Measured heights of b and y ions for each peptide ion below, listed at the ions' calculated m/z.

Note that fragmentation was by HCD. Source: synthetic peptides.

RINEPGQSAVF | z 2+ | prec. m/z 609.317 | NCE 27
166.086 44 y1
265.155 17 y2
398.209 12 b7^2+
441.725 23 b8^2+
477.244 16 b9^2+
513.278 23 b4
526.778 13 b10^2+
667.352 5 b6
705.357 6 y7
795.411 17 b7
882.443 11 b8
953.480 100 b9
1052.548 23 b10

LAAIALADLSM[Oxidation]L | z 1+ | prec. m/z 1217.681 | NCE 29
185.128 11 b2
256.166 36 b3
279.137 9 y2
366.169 17 y3
369.250 39 b4
440.287 100 b5
553.371 49 b6
594.280 20 y5
624.408 23 b7
665.317 21 y6
739.435 76 b8
778.401 12 y7
852.519 24 b9
939.551 14 b10

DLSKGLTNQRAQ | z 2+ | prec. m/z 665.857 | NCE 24
147.076 10 y1
218.114 3 y2
229.118 12 b2
316.150 11 b3
374.215 9 y3
444.245 10 b4
501.267 10 b5
502.273 9 y4
508.286 45 y9^2+
551.802 94 y10^2+
557.304 17 b10^2+
592.823 38 b11^2+
608.344 67 y11^2+
614.351 22 b6
616.316 17 y5
715.398 8 b7
717.364 41 y6
829.441 3 b8
830.448 17 y7
887.469 100 y8
957.500 3 b9
1015.564 7 y9
1102.596 6 y10
1184.638 4 b11

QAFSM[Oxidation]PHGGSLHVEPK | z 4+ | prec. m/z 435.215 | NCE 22
147.113 1 y1
200.103 4 b2
244.166 25 y2
305.171 5 y5^2+
354.189 1 y10^3+
386.540 13 y11^3+
435.552 22 y12^3+
462.251 5 y9^2+
464.563 100 y13^3+
472.277 6 y4
498.898 4 b14^3+
513.586 77 y14^3+
530.780 5 y10^2+
531.249 6 b15^3+
537.265 8 y15^3+
579.307 25 y11^2+
652.824 4 y12^2+
696.340 9 y13^2+

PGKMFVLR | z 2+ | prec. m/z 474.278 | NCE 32
155.081 13 b2
175.119 37 y1
283.176 18 b3
288.203 7 y2
333.194 2 y5^2+
387.271 12 y3
397.241 13 y6^2+
414.217 12 b4
425.752 15 y7^2+
534.340 60 y4
561.285 2 b5
660.354 3 b6
665.380 100 y5
793.475 24 y6
850.497 87 y7

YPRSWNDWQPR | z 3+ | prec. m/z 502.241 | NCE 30
136.589 1 y2^2+
175.119 14 y1
272.172 56 y2
293.658 1 y4^2+
400.230 45 y3
402.693 3 b6^2+
417.224 1 b3
460.206 10 b7^2+
504.257 3 b4
553.246 3 b8^2+
586.310 48 y4
622.800 12 y9^2+
671.326 100 y10^2+
690.336 10 b5
701.337 27 y5
804.379 10 b6
815.379 8 y6
919.406 31 b7
1105.485 3 b8

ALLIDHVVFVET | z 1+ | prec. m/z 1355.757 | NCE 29
185.128 2 b2
298.213 6 b3
526.324 3 b5
663.382 53 b6
762.451 100 b7
830.441 8 y7
861.519 70 b8
945.468 3 y8
1008.588 47 b9
1058.552 1 y9
1107.656 44 b10
1171.636 1 y10
1236.699 28 b11

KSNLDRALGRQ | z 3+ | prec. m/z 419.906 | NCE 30
147.076 3 y1
350.714 10 y6^2+
360.199 3 y3
408.228 3 y7^2+
464.770 3 y8^2+
473.283 2 y4
521.791 18 y9^2+
544.320 3 y5
558.288 2 b5
565.307 100 y10^2+

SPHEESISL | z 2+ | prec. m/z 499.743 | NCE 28
110.071 1 imm. H
132.102 45 y1
185.092 1 b2
219.134 100 y2
322.151 4 b3
334.138 1 b6^2+
390.680 2 b7^2+
434.196 8 b8^2+
451.194 5 b4
580.236 11 b5
667.268 25 b6
780.352 19 b7
867.384 16 b8

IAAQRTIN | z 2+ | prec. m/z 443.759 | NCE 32
133.061 17 y1
185.128 30 b2
256.166 2 b3
503.294 7 y4
540.325 4 b5
631.352 19 y5
641.373 15 b6
702.389 100 y6
754.457 7 b7
773.426 97 y7

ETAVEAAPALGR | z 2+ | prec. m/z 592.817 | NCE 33
175.119 5 y1
231.098 9 b2
232.140 6 y2
302.135 29 b3
328.198 2 y7^2+
345.224 3 y3
401.203 6 b4
416.262 2 y4
513.314 73 y5
530.246 2 b5
584.352 41 y6
601.283 2 b6
655.389 74 y7
784.431 100 y8
883.500 27 y9
954.537 18 y10